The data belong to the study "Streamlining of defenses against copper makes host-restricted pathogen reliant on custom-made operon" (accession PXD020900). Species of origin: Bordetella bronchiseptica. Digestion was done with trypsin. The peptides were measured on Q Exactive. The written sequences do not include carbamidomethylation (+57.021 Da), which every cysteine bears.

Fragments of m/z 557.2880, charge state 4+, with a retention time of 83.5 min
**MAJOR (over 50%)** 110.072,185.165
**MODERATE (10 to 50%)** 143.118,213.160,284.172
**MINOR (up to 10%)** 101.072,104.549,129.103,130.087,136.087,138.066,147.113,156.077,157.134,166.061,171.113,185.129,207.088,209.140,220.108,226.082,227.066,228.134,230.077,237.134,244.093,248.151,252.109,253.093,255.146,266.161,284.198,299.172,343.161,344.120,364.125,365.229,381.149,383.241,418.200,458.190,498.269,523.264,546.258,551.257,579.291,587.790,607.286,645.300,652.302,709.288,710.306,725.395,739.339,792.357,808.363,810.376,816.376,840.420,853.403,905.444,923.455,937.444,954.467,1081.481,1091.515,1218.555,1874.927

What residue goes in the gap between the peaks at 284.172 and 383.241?
The separation is 99.069, consistent with valine (V) at residue mass 99.068.

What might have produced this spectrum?
VIAVQDHTGTIHNDGGLDVHK
Assignment confidence: very strong

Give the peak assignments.
101.07 -> imm Q, 110.07 -> imm H, 129.10 -> y1-H2O, 130.09 -> y1-NH3, 143.12 -> internal-AV-CO, 147.11 -> y1, 157.13 -> internal-IA-CO, 171.11 -> internal-AV, 185.13 -> internal-IA, 185.17 -> a2, 209.14 -> internal-VH-CO, 213.16 -> b2, 228.13 -> internal-VQ, 230.08 -> internal-ND, 237.13 -> internal-VH, 244.09 -> internal-QD, 252.11 -> internal-HN, 253.09 -> internal-DH, 266.16 -> y2-H2O, 284.17 -> y2, 284.20 -> b3, 299.17 -> internal-AVQ, 343.16 -> internal-VQD, 344.12 -> internal-NDGG, 365.23 -> y3-H2O, 381.15 -> internal-QDH, 383.24 -> y3, 498.27 -> y4, 725.40 -> y7, 840.42 -> y8, 937.44 -> y9-NH3, 954.47 -> y9, 1091.52 -> y10